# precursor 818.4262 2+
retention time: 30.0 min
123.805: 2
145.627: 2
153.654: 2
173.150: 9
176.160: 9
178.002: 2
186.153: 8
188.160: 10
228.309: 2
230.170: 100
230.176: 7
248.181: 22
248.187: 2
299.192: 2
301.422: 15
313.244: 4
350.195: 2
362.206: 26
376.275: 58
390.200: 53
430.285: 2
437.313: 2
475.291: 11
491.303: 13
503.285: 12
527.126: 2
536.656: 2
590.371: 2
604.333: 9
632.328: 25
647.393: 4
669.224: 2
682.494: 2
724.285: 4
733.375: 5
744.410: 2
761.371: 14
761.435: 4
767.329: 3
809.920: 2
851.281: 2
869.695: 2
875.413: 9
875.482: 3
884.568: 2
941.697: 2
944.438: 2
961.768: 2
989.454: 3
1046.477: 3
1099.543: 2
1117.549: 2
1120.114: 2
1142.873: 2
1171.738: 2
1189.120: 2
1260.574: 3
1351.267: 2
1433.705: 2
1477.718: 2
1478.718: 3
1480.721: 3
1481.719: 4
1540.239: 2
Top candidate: [TMT6plex]-C[Carbamidomethyl]LEENNGVDK[TMT6plex], probability 0.85; [TMT6plex]-C[Carbamidomethyl]IEENNGVDK[TMT6plex], probability 0.15
Mass alone cannot separate the I and L versions.
Mods: a TMT 6/10/11-plex tag on the N-terminus, carbamidomethylation on C1 and a TMT 6/10/11-plex tag on K10
Theoretical neutral mass: 1634.8340 Da
Mass error: +2.4 ppm
Matched intensity: 69%
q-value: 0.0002
Measured neutral mass: 1634.838 Da
Identified fragments (top candidate): [(230.17, "tag ion"), (362.21, "a1+"), (376.28, "y1+"), (390.20, "b1+"), (475.29, "a2+"), (491.30, "y2+"), (503.29, "b2+"), (590.37, "y3+"), (604.33, "a3+"), (632.33, "b3+"), (647.39, "y4+"), (733.38, "a4+"), (744.41, "y5-NH3+"), (761.37, "b4+"), (761.44, "y5+"), (875.41, "b5+"), (875.48, "y6+"), (989.45, "b6+"), (1046.48, "b7+"), (1260.57, "b9+")]

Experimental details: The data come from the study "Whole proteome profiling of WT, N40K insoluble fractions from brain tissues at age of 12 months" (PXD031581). In terms of species, the sample is from Mus musculus. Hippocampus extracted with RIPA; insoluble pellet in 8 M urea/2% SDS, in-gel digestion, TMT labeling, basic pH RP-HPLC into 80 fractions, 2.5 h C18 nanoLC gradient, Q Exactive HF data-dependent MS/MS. Conditions of this sample: run type: fraction series; material: hippocampus; time: 12 months of age; extract: RIPA-insoluble fraction (8 M urea, 2% SDS); tmt mix: wild type and N40K transgenic; fraction: 25. Digestion: trypsin. Instrument and fragmentation method: Q Exactive HF, HCD.